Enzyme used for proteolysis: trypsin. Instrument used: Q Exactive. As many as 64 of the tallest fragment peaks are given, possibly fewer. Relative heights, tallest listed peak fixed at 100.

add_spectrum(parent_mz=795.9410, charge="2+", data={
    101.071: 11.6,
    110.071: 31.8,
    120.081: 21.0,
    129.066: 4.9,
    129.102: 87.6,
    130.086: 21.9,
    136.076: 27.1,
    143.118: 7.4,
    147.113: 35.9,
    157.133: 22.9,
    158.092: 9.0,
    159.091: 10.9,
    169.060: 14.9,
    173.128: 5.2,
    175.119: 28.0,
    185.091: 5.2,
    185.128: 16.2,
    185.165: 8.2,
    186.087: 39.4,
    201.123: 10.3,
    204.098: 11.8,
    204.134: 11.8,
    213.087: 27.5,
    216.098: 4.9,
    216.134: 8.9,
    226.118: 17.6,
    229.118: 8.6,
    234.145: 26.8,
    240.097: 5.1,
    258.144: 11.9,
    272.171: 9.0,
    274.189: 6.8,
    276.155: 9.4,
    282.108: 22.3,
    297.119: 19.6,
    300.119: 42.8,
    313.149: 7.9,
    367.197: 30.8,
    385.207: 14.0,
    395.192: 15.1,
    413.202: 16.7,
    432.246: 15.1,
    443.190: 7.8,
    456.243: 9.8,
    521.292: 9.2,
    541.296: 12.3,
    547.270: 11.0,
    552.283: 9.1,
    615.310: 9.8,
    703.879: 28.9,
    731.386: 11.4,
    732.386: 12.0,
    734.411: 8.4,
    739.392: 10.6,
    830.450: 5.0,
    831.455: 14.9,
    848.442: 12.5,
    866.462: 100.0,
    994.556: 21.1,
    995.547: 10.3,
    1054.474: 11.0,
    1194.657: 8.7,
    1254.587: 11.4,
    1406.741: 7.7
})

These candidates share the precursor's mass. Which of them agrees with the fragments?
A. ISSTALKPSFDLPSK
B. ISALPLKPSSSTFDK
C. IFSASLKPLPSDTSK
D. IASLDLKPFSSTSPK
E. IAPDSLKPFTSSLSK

E
Matched b and y ions per candidate: 4 for A, 3 for B, 3 for C, 6 for D and 11 for E.

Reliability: 99%
Peak identities:
147.113	y1
234.145	y2
521.292	y5
385.207	y7++
866.462	y8
994.556	y9
1194.657	y11
1406.741	y13
703.879	y13++
739.392	y14++
185.128	b2
129.102	y1-H2O
130.086	y1-NH3
216.134	y2-H2O
848.442	y8-H2O
157.133	a2
282.108	int PDS-H2O
300.119	int PDS
413.202	int PDSL
541.296	int PDSLK
120.081	imm. F